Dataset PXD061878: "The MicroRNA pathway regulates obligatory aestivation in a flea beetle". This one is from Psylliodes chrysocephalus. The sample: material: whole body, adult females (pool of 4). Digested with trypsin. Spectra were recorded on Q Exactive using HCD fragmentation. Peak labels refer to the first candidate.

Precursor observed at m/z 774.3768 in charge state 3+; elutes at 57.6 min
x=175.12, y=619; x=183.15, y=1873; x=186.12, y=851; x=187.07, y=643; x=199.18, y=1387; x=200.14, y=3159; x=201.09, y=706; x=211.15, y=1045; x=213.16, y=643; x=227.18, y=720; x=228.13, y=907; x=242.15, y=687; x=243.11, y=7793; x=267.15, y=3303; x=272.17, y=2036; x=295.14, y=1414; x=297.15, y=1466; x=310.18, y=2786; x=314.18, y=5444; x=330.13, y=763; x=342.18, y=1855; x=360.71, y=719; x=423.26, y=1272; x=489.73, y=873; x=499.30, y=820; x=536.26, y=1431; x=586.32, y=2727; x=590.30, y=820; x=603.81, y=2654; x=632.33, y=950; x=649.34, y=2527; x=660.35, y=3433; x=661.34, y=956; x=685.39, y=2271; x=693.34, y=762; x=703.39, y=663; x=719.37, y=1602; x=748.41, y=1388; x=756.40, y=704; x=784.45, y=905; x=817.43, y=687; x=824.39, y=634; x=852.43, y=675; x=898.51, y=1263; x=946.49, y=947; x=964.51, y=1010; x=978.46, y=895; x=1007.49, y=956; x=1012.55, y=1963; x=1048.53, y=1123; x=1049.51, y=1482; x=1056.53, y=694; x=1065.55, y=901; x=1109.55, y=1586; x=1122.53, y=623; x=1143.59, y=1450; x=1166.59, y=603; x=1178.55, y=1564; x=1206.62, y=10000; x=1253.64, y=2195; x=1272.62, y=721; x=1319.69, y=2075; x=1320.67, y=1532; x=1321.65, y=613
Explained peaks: 310.18 y2 | 330.13 int. VDD | 423.26 y3 | 489.73 b9++ | 536.26 b5 | 586.32 y4 | 649.34 b6 | 685.39 y5 | 748.41 b7 | 784.45 y6 | 898.51 y7 | 978.46 b9 | 1012.55 y8 | 1049.51 b10 | 1143.59 y9 | 1178.55 b11 | 1272.62 y10
Top hit: GNHNLLVDDAEMNNVVYLYK [near certain, 99%]
Elemental formula: C102H157N27O33S
Monoisotopic mass: 2320.1158 Da
Precursor mass error: -3.1 ppm
From protein: C-CAP/cofactor C-like domain-containing protein (PSYICH_LOCUS6507, A0A9P0CT59)
Protein's organism: Psylliodes chrysocephalus
Residues the ladder does not order: G1-L5, Y19-K20